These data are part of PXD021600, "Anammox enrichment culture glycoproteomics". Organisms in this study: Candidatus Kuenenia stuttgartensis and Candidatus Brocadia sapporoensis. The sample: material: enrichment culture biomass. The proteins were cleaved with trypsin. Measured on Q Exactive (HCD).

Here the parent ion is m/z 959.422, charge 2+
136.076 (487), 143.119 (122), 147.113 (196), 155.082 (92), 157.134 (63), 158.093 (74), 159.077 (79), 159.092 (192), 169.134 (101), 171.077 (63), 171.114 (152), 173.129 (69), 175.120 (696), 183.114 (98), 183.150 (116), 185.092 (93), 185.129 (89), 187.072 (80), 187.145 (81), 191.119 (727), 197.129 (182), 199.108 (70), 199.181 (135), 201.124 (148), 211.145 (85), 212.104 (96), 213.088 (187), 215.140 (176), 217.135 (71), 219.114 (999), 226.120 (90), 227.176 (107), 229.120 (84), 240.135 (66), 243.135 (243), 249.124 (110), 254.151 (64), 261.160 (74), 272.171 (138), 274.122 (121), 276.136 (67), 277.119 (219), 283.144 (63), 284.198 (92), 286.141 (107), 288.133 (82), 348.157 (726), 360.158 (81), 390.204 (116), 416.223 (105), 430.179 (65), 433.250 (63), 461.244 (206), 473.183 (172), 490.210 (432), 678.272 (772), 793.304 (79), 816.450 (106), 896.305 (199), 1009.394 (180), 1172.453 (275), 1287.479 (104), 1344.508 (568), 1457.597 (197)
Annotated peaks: 136.08 = imm(Y) | 143.12 = int. LG-28 | 158.09 = y1-17 | 171.11 = int. LG | 175.12 = y1 | 191.12 = a2 | 199.18 = int. LL-28 | 215.14 = int. EL-28 | 219.11 = b2 | 227.18 = int. LL | 243.14 = int. EL | 249.12 = int. FE-28 | 277.12 = int. FE | 284.20 = int. LLG | 286.14 = int. LGD | 348.16 = b3 | 390.20 = int. FEL | 433.25 = a4 | 461.24 = b4 | 473.18 = y4-17 | 490.21 = y4 | 678.27 = y6 | 793.30 = y7 | 896.31 = y8 | 1009.39 = y9 | 1172.45 = y10 | 1287.48 = y11 | 1344.51 = y12 | 1457.60 = y13
Likeliest peptide: AFELLGDYLCDGMPCDR (confidence 99%)
PTMs: none | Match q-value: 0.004 | Neutral mass: 1916.829 Da | Order not shown by the fragments: A1-F2, G12-M13, P14-D16